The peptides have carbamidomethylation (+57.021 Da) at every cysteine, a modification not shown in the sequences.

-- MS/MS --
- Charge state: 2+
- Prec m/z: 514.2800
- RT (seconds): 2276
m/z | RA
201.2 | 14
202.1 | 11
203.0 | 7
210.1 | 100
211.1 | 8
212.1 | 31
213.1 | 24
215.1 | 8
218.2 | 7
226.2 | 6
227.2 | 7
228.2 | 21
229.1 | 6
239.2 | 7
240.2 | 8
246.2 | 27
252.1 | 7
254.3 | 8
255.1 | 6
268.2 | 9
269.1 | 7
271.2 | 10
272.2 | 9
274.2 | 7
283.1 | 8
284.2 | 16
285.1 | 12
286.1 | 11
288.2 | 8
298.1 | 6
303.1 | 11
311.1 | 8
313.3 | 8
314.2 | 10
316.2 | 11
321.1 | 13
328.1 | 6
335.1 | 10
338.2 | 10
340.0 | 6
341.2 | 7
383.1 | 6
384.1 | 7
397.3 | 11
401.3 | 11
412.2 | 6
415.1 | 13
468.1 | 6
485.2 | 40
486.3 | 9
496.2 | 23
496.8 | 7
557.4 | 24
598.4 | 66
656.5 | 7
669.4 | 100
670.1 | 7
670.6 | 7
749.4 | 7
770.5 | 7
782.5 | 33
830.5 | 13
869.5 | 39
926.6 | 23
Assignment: TGSLALFYR
Certainty: high, 99%
Precursor error: -4.3 ppm
Protein: Retinoblastoma-like protein 1 (RBL1, P28749)
Position in protein: 785-793
Species: Homo sapiens
Neutral mass: 1026.545 Da
Ion assignments: 218.2 -> a3, 228.2 -> b3-H2O, 246.2 -> b3, 321.1 -> y2-NH3, 338.2 -> y2, 341.2 -> b4-H2O, 412.2 -> b5-H2O, 485.2 -> y3, 486.3 -> y3 iso1, 598.4 -> y4, 669.4 -> y5, 782.5 -> y6, 869.5 -> y7, 926.6 -> y8

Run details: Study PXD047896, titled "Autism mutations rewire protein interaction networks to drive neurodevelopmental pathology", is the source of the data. Sample species: Homo sapiens. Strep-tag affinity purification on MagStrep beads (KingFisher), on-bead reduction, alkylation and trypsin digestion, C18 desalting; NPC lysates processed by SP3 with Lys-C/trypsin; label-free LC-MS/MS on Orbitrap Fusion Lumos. Experimental condition: method: Orbitrap Fusion Lumos, label-free. The peptides result from digestion with trypsin. Precursors were fragmented using HCD. The fragment scans are low resolution (about ±0.5 m/z).